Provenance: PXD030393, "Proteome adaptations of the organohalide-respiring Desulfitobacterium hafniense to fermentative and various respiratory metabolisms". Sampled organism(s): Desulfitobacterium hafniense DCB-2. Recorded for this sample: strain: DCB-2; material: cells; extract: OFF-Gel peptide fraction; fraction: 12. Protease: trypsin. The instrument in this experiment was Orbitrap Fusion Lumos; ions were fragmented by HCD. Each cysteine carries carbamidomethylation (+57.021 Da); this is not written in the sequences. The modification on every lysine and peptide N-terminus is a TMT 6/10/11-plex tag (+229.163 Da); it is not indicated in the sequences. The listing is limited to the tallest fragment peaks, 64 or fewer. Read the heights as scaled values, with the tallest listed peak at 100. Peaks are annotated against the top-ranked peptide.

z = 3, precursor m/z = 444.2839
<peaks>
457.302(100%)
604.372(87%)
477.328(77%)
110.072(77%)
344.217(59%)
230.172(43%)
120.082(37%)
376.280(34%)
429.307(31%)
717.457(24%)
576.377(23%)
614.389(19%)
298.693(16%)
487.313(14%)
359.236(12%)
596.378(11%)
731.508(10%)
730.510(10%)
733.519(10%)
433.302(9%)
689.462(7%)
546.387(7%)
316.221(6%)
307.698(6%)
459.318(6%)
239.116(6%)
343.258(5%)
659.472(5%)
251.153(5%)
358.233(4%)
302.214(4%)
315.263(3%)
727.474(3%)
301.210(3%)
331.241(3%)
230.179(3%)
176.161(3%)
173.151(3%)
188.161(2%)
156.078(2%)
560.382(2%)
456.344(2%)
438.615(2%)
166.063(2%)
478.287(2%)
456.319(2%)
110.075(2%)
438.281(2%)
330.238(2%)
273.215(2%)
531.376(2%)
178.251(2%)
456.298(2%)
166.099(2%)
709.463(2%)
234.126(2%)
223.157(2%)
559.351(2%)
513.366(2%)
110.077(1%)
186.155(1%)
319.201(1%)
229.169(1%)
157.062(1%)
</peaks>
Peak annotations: 376.280 [y1], 477.328 [y2], 614.389 [y3], 307.698 [y3++], 727.474 [y4], 344.217 [b1], 457.302 [b2], 604.372 [b3], 717.457 [b4], 478.287 [b6++], 459.318 [y2-H2O], 596.378 [y3-H2O], 298.693 [y3-H2O++], 709.463 [y4-H2O], 316.221 [a1], 429.307 [a2], 576.377 [a3], 689.462 [a4], 438.281 [precursor-H2O+++], 223.157 [int. LH-CO], 239.116 [int. HT], 251.153 [int. LH], 110.072 [immonium H], 120.082 [immonium F], 230.172 [whole tag], 438.615 [precursor-H2O+++ isotope]
Candidates: {"NLFLHTK": "99%"}
Mods: only the fixed ones | Calculated mass: 1329.8175 Da | Precursor mass error: +9.3 ppm | Intensity explained: 82% | Organism: Desulfitobacterium hafniense | Measured neutral mass: 1329.830 Da | Order not shown by the fragments: none